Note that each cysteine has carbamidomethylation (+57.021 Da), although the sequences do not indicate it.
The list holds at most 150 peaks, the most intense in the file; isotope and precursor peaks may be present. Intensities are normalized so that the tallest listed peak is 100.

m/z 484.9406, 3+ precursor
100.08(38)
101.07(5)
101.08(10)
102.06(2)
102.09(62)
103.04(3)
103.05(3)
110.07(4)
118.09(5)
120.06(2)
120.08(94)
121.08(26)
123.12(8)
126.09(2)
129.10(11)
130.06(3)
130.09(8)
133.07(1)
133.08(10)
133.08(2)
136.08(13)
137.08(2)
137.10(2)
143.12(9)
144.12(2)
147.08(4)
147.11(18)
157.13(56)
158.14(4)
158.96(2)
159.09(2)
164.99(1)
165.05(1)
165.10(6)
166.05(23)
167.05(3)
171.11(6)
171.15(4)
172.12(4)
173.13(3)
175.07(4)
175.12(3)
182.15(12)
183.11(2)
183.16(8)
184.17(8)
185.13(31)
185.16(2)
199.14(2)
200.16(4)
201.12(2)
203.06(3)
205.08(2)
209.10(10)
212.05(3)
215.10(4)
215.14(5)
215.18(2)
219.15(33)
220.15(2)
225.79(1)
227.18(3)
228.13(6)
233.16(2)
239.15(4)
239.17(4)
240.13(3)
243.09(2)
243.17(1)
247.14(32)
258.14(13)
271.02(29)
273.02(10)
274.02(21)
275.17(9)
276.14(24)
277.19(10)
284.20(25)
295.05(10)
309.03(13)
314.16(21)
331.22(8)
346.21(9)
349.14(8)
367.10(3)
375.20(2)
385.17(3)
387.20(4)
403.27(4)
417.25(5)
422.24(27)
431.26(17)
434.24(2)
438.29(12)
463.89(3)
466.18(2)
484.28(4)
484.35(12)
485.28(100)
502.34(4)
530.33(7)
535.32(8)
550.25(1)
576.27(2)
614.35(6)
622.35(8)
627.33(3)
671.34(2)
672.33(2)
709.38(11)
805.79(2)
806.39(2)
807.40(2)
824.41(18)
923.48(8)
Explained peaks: 147.11 -> y1 | 275.17 -> y2 | 422.24 -> y3 | 535.32 -> y4 | 622.35 -> y5 | 709.38 -> y6 | 824.41 -> y7 | 923.48 -> y8 | 185.13 -> b2 | 284.20 -> b3 | 431.26 -> b4 | 530.33 -> b5 | 129.10 -> y1-H2O | 130.09 -> y1-NH3 | 258.14 -> y2-NH3 | 806.39 -> y7-H2O | 807.40 -> y7-NH3 | 157.13 -> a2 | 403.27 -> a4 | 502.34 -> a5 | 346.21 -> int(VFV) | 101.07 -> immonium Q | 120.08 -> immonium F | 121.08 -> immonium F isotope | 158.14 -> a2 isotope
Peptide call: AIVFVVDSSIFQK
How sure: confident
Modifications: none | Elemental formula: C69H109N15O19 | Theoretical neutral mass: 1451.8024 Da | Precursor mass error: -1.7 ppm | Bonds covered: 11 of 12 | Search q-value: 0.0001 | Protein match: Signal recognition particle receptor subunit beta (srprb, Q6DGW3) | Location: 134-146 | Protein's organism: Danio rerio | Observed mass: 1451.800 Da

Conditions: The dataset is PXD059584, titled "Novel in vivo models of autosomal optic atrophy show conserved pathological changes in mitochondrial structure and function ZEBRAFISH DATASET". Species of origin: Danio rerio. Sample details: material: larval heads. The proteins had been digested by trypsin. Instrument = Q Exactive. Peaks come from MaxQuant's processed lists, in which most multiply charged fragments are given as 1+.